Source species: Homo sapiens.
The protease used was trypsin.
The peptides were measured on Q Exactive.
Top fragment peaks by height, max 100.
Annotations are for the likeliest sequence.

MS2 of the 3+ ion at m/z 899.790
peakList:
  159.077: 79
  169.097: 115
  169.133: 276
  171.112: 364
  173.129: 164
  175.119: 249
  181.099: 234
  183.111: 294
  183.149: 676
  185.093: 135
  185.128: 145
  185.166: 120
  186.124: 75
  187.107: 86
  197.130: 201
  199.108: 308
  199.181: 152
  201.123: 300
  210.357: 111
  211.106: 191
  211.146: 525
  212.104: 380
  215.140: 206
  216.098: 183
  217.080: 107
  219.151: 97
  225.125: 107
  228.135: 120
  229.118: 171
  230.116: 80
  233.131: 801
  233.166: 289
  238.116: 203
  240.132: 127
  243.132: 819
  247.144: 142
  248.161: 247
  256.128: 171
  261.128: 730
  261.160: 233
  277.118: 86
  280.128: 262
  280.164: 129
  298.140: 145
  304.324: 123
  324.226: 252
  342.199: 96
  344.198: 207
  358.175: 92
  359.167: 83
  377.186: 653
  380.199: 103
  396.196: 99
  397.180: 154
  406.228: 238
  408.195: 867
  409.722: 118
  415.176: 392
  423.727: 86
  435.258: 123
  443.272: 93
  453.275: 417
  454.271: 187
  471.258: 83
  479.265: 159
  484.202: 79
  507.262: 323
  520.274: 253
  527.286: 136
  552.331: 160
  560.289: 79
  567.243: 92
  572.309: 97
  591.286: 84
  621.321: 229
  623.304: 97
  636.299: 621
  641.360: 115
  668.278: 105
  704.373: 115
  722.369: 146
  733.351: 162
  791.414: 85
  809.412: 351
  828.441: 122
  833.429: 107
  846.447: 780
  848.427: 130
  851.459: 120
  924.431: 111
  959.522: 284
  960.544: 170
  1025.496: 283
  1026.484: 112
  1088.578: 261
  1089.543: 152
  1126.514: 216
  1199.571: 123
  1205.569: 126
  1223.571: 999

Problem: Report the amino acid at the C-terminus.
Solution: Lysine (K)

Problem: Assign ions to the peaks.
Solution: {"248.161": "y2+ +TK", "406.228": "y4+ +SA", "520.274": "y5+ +N", "621.321": "y6+ +T", "722.369": "y7+ +T", "809.412": "y8+ +S", "924.431": "y9+ +N(deam)", "1126.514": "y11+ +TT", "1223.571": "y12+ +P", "261.128": "b2+ +M(ox)L", "408.195": "b3+ +F", "507.262": "b4+ +V", "636.299": "b5+ +E", "733.351": "b6+ +P", "846.447": "b7+ +I", "959.522": "b8+ +L", "1088.578": "b9+ +E", "396.196": "y8-H2O++", "1205.569": "y12-H2O+", "197.130": "b2-CH4SO+", "344.198": "b3-CH4SO+", "572.309": "b5-CH4SO+", "828.441": "b7-H2O+", "233.131": "a2+", "380.199": "a3+", "324.226": "PIL internal", "453.275": "EPIL internal"}

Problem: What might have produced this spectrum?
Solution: M(ox)LFVEPILEVSSLPTTN(deam)STTNSATK, near certain

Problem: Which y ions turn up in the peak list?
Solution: y2, y4, y5, y6, y7, y8, y9, y11 and y12.

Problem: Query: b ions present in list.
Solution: b2, b3, b4, b5, b6, b7, b8 and b9.

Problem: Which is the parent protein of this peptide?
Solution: Plasma protease C1 inhibitor (SERPING1, P05155), residues 53 to 77.

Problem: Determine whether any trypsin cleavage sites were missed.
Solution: The peptide contains none.